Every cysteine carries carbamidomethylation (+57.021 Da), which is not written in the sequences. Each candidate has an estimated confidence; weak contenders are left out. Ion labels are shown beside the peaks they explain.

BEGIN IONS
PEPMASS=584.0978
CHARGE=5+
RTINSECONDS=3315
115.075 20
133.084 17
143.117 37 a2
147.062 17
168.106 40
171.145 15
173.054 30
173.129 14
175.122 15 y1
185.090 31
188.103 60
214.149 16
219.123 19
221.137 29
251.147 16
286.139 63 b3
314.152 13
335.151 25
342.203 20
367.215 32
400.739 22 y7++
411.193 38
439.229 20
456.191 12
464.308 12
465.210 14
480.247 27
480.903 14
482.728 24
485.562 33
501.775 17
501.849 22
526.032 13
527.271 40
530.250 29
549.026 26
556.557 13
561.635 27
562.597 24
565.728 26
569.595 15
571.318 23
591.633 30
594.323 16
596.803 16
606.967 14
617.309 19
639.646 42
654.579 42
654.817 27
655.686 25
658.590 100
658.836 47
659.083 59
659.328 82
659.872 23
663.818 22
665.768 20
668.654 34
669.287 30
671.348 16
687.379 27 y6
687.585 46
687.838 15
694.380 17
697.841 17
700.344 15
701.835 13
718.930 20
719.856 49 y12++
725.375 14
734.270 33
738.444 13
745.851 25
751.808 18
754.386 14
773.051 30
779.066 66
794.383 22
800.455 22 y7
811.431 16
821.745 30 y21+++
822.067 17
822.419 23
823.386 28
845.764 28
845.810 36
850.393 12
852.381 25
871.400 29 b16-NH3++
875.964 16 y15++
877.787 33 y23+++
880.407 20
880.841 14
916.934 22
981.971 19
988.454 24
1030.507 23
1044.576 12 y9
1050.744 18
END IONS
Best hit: LGDPAEYAHLVQAIIENPFLNGEVIR, carrying a potassium ion in place of a proton (+37.956 Da) at an undetermined site
Confidence: 40%
Precursor neutral mass: 2915.453 Da

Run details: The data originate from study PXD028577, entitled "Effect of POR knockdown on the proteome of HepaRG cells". The specimen is from Homo sapiens. Sample details: strain: HepaRG; material: differentiated HepaRG cells. Proteolysis: trypsin. Measurements were performed with 6550 iFunnel Q-TOF LC/MS as the instrument.